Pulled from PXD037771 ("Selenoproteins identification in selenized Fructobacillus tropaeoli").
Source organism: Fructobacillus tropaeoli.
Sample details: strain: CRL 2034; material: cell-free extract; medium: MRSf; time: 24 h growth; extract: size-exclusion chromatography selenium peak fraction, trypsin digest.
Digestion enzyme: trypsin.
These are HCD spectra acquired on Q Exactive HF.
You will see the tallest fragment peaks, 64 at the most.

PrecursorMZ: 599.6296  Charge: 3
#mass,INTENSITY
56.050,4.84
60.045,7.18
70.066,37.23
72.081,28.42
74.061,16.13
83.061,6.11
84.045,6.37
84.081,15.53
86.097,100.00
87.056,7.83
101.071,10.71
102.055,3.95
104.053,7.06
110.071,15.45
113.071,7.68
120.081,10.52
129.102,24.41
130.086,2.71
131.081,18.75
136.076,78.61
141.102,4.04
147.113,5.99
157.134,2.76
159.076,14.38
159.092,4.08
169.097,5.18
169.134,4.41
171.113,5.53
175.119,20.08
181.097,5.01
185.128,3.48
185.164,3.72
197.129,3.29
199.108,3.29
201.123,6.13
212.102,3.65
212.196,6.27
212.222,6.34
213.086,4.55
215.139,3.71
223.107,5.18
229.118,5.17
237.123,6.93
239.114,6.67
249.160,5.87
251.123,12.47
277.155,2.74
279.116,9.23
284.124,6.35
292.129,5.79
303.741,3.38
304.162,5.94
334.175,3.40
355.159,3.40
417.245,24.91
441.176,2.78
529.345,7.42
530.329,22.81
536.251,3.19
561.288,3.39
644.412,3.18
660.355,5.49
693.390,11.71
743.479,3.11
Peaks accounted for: 86.097 imm. L/I, 136.076 imm. Y, 417.245 y(3), 530.329 y(4), 175.119 y(1), 131.081 a(2), 74.061 imm. T, 110.071 imm. H, 159.076 b(2), 693.390 y(5), 101.071 imm. Q, 60.045 imm. S, 239.114 internal TH, 84.045 imm. E-18, 201.123 internal DL-28, 304.162 y(2), 249.160 internal YL-28, 292.129 internal YQ, 229.118 internal DL, 102.055 imm. E, 215.139 internal LT, 197.129 internal LT-18, 277.155 internal YL
Proposed peptides:
#1 ASYQTHSDLTYLIER (0.90)
Theoretical neutral mass: 1795.8741 Da
Explained intensity: 57%
Bonds covered: 6 of 14
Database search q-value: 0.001
Measured neutral mass: 1795.867 Da
Order not shown by the fragments: A1-S2, Y3-T10
Another precursor seems to contribute: APDAVVVVATVR, charge 2, m/z 598.85; its peaks: 169.097 b(2), 284.124 b(3), 355.159 b(4), 644.412 y(6), 743.479 y(7)